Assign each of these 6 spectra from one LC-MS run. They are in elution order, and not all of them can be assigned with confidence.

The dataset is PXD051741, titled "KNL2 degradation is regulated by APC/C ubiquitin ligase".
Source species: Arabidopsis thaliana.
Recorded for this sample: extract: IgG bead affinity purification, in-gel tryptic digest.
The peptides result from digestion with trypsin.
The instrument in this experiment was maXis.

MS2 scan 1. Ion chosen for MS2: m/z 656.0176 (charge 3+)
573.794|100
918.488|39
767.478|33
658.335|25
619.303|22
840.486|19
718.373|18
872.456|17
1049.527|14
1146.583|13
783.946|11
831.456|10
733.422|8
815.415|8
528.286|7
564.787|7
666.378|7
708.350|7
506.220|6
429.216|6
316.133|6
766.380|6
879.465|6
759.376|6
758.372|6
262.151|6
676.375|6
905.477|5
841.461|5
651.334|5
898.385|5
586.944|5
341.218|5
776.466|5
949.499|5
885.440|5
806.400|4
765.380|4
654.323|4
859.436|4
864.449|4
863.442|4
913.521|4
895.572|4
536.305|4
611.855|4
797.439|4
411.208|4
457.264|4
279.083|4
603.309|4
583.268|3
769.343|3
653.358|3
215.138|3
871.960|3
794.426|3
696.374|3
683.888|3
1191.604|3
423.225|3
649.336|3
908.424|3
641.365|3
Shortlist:
- GVESEIESEIVKPVEPPK, 90%
Formula: C87H144N20O31 | Calculated monoisotopic mass: 1965.0306 Da | Mass error: +0.2 ppm
Fragment annotation:
341.218: y3
666.378: y6
611.855: y11++
676.375: y12++
797.439: y14++
905.477: y16++
776.466: y7-H2O

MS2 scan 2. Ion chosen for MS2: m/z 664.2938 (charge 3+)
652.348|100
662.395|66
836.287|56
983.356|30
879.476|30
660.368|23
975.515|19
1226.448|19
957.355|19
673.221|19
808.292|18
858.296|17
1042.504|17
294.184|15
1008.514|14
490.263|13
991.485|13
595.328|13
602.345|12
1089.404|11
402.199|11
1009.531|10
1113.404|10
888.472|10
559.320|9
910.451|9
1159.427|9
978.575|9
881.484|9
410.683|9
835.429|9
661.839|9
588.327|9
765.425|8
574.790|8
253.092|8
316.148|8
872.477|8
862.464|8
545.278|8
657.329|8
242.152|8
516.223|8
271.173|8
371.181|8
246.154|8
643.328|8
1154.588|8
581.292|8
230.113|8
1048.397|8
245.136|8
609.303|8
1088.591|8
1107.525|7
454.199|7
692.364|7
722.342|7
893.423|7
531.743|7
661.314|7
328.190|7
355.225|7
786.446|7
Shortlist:
- DHM[+15.9949]TGDYFENIGGMLFK, 99%
Formula: C88H127N21O28S2 | Calculated monoisotopic mass: 1989.8601 Da | Mass error: -0.3 ppm
Fragment annotation:
294.184: y2
595.328: y5
652.348: y6
765.425: y7
879.476: y8
1008.514: y9
253.092: b2
673.221: b6
836.287: b7
983.356: b8
1226.448: b10
862.464: y8-NH3
991.485: y9-NH3
1048.397: b9-CH4SO
808.292: a7

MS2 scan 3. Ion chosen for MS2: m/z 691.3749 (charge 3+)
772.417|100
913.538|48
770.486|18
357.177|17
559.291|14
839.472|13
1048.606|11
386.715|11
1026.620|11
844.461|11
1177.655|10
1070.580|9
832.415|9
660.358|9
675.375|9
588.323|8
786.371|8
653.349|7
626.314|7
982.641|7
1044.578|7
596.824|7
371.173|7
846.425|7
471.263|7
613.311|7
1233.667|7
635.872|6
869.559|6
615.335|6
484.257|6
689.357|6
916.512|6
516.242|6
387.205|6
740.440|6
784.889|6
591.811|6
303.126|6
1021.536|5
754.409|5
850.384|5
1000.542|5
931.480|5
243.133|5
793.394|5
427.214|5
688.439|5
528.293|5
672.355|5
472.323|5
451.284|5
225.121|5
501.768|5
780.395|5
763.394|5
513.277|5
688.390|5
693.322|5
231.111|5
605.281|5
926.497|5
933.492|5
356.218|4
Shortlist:
- ELIIC[+57.0215]PIYANLPSELQAK, 90%
Formula: C94H154N22O28S | Calculated monoisotopic mass: 2071.1024 Da | Mass error: +0.2 ppm
Fragment annotation:
675.375: y6
772.417: y7
386.715: y7++
1070.580: y10
1233.667: y11
243.133: b2
356.218: b3
839.472: b7
754.409: y7-H2O
793.394: y14-H2O++
225.121: b2-H2O
451.284: b4-H2O
371.173: internal-IC[+57.0215]P
387.205: internal-IIC[+57.0215]
484.257: internal-IIC[+57.0215]P
559.291: internal-PIYAN
626.314: internal-PSELQA

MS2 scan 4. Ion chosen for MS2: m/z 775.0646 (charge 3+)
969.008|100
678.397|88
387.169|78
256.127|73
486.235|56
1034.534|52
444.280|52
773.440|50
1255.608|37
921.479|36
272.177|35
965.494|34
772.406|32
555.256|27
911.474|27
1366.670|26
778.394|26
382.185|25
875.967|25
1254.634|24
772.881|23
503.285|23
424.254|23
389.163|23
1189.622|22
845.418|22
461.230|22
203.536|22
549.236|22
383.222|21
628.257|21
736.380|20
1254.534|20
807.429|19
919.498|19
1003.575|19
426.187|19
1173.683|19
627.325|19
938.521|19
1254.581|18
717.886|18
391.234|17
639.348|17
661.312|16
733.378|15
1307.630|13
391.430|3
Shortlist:
- [+42.0106]-AAAMVSSAGGLLAM[+15.9949]LNEPHPSLK, 90%
Formula: C100H167N27O32S2 | Calculated monoisotopic mass: 2322.1712 Da | Mass error: +0.3 ppm
Fragment annotation:
444.280: y4
678.397: y6
807.429: y7
921.479: y8
875.967: y17++
969.008: y19++
1034.534: y20++
256.127: b3
387.169: b4
486.235: b5
555.256: b6-H2O

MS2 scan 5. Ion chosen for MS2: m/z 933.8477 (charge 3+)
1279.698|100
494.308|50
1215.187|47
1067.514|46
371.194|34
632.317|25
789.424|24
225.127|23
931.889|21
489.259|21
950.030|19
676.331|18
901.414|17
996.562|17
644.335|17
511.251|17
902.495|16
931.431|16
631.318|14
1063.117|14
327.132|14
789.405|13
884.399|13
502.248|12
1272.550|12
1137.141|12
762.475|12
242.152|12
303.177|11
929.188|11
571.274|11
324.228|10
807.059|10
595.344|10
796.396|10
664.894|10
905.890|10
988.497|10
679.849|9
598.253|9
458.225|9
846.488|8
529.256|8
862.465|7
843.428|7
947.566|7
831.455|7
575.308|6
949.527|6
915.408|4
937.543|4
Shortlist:
- LQESAFLILAQLSQYVGETLTPHIK, 90%
Formula: C129H207N31O38 | Calculated monoisotopic mass: 2798.5218 Da | Mass error: -0.2 ppm
Fragment annotation:
494.308: y4
949.527: y17++
1215.187: y22++
1279.698: y23++
242.152: b2
371.194: b3
458.225: b4
529.256: b5
676.331: b6
789.405: b7
902.495: b8
225.127: b2-NH3
511.251: b5-H2O

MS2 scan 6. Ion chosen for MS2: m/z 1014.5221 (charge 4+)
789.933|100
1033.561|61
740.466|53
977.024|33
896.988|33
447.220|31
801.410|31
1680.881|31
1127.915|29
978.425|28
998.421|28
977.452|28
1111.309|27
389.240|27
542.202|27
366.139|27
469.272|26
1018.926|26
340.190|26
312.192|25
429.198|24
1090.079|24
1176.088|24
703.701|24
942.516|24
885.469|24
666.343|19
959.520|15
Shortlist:
- SALELLLSMSEIAQEIDSSSASITPSVYVGQFAQLLEK, 60%
Fragment annotation:
389.240: y3
1033.561: y9
789.933: y14++
896.988: y16++
740.466: b7
959.520: y8-NH3
312.192: internal-ITP